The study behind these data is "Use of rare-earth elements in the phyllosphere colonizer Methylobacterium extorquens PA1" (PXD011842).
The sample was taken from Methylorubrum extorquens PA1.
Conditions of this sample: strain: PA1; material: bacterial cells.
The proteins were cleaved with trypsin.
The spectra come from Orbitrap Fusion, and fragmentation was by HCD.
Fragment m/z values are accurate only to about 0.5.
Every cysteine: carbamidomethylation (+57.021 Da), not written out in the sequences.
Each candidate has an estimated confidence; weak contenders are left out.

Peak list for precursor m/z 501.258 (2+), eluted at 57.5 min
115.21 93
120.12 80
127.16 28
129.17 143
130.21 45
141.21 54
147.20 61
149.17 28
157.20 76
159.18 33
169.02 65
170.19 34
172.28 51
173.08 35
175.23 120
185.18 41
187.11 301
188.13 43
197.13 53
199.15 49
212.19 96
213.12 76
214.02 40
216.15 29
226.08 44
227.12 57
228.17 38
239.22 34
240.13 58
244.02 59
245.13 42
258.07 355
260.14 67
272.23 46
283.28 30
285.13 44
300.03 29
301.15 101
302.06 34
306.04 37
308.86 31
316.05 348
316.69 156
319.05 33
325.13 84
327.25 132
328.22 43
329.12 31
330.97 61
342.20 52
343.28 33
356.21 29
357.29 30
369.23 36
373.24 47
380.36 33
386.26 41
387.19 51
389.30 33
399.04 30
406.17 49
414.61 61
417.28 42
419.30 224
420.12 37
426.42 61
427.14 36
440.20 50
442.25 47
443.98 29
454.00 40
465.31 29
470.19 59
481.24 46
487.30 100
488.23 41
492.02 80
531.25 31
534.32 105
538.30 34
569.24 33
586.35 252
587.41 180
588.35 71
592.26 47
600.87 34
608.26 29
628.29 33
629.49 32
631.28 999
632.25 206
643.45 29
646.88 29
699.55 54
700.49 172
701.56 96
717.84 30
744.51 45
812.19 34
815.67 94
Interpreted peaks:
  175.23 y1
  419.30 y3
  534.32 y4
  631.28 y5
  316.05 y5^2+
  744.51 y6
  815.67 y7
  187.11 b2
  258.07 b3
  169.02 b2-H2O
  240.13 b3-H2O
  159.18 a2
  420.12 y3 iso1
  632.25 y5 iso1
Putative peptide: EGALPDLMR (prob. 99%)
Modifications: none
Chemical formula: C42H72N12O14S
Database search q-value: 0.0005
Protein's organism: Methylorubrum extorquens
Measured neutral mass: 1000.501 Da